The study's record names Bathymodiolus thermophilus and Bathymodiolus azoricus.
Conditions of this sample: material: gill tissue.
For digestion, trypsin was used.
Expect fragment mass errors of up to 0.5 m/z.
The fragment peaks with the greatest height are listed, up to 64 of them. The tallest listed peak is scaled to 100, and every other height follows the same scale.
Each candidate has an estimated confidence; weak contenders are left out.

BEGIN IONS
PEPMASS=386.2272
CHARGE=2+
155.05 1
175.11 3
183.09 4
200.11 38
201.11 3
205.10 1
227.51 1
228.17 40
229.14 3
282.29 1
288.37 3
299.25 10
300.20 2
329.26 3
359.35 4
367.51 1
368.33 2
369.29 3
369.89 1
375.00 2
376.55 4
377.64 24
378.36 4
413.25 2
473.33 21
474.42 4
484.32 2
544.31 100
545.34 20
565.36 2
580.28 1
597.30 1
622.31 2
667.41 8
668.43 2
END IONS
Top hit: NLANAIR
P(correct): 99%
PTMs: none
Chemical formula: C32H58N12O10
Theoretical neutral mass: 770.4399 Da
Error: -0.1 ppm
Cleavages seen: 6 of 6
Observed mass: 770.440 Da
Stretches of unproven order: none
Matched peaks: 175.11 (y1 +R) | 288.37 (y2 +I) | 359.35 (y3 +A) | 473.33 (y4 +N) | 544.31 (y5 +A) | 329.26 (y6²⁺ +L) | 228.17 (b2 +NL) | 299.25 (b3 +A) | 413.25 (b4 +N) | 484.32 (b5 +A) | 200.11 (a2) | 474.42 (y4 isotope) | 545.34 (y5 isotope)